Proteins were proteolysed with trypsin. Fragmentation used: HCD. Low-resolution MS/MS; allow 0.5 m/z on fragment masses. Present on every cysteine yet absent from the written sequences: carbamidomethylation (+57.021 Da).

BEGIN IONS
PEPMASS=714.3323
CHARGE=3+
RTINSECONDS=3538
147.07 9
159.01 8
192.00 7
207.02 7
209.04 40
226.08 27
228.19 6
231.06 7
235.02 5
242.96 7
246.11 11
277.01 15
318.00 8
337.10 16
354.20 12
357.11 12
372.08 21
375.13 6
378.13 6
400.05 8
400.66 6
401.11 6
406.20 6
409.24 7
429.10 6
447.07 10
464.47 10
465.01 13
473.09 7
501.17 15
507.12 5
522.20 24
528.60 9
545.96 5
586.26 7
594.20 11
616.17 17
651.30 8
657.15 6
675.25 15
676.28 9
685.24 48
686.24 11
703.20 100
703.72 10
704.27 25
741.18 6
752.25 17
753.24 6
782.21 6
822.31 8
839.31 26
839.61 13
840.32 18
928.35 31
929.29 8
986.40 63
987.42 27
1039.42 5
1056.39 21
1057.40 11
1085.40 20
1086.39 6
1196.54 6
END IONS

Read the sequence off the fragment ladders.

The precursor, m/z 714.3323 with charge state 3+, has neutral mass 2139.975 Da.

y fragments, read from the C-terminus, starting with one water and one proton (19.018):
y1 147.07: +128.05 = K/Q
y2 246.11: +99.04 = V
y3 375.13: +129.02 = E
y4 522.20: +147.07 = F
y5 651.30: +129.10 = E
y6 752.25: +100.95 = T
y7 839.31: +87.06 = S
y8 986.40: +147.09 = F
y9 1085.40: +99.00 = V
Remaining mass between the last y ion and MH+: 1055.58 = an unread stretch

In the b series, reading runs from the N-terminus and begins at a proton (1.007):
b2 209.04: +208.03 = a gap, perhaps A + H
b3 372.08: +163.04 = Y
b4 501.17: +129.09 = E
b5 616.17: +115.00 = D
b6 703.20: +87.03 = S
b8 928.35: +225.15 = a gap, perhaps K/Q + P
b9 1056.39: +128.04 = K/Q

Partial sequence: [208.03 Da]YEDS[225.15 Da](K/Q)VFSTEFEV(K/Q).

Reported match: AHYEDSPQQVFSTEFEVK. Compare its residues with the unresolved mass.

208.03 Da is AH, whose residues add up to 208.096.
225.15 Da is PQ, whose residues add up to 225.111.
The whole peptide comes to 2139.975 Da, against 2139.975 measured.

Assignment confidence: 99%
Ions assigned: 147.07 (y1), 209.04 (b2), 228.19 (y2-H2O), 246.11 (y2), 357.11 (y3-H2O), 372.08 (b3), 375.13 (y3), 400.66 (b7^2), 501.17 (b4), 522.20 (y4), 528.60 (b9^2), 616.17 (b5), 651.30 (y5), 675.25 (a6), 685.24 (b6-H2O), 686.24 (b6-H2O+i), 703.20 (b6), 752.25 (y6), 753.24 (y6+i), 782.21 (b7-H2O), 822.31 (y7-NH3), 839.31 (y7), 928.35 (b8), 929.29 (b8+i), 986.40 (y8), 987.42 (y8+i), 1039.42 (b9-NH3), 1056.39 (b9), 1057.40 (b9+i), 1085.40 (y9), 1086.39 (y9+i), 1196.54 (y10-NH3)